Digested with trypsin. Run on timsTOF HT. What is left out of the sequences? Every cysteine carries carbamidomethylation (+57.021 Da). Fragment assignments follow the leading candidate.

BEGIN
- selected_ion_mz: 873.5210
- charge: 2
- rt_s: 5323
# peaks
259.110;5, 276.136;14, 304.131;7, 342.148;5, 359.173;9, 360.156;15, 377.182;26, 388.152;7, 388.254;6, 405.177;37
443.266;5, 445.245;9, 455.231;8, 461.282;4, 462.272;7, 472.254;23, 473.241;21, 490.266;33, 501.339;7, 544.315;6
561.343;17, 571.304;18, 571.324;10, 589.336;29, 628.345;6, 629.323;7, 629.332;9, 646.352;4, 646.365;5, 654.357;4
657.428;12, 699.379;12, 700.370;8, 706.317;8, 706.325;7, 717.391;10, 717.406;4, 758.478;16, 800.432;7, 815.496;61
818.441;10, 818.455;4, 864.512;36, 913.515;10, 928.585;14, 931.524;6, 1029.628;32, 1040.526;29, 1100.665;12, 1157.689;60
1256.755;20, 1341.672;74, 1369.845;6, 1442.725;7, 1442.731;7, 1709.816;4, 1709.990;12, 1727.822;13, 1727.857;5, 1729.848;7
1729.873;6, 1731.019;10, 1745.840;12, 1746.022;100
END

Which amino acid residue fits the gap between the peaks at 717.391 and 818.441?
The gap amounts to 101.050; the matching residue is threonine (T) at residue mass 101.048.

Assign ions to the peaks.
259.110 is b2-17, 276.136 is b2, 359.173 is b3-18, 360.156 is b3-17, 377.182 is b3, 388.254 is y4, 462.272 is a4, 472.254 is b4-18, 473.241 is b4-17, 490.266 is b4, 501.339 is y5, 561.343 is a5, 571.324 is b5-18, 589.336 is b5, 628.345 is b6-18, 629.332 is b6-17, 646.352 is b6, 657.428 is y7, 699.379 is b7-18, 700.370 is b7-17, 717.391 is b7, 758.478 is y8, 800.432 is b8-18, 815.496 is y9, 818.441 is b8, 864.512 is precursor-18^2, 913.515 is b9-18, 928.585 is y10, 931.524 is b9, 1029.628 is y11, 1100.665 is y12, 1157.689 is y13, 1256.755 is y14, 1369.845 is y15, 1746.022 is precursor

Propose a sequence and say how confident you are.
QFTLVGATIGTGVLAVAK
ID confidence: confident, 99%

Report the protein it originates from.
Uncharacterized protein (A0A6M4B9K2, Pseudomonas phage), residues 140 to 157.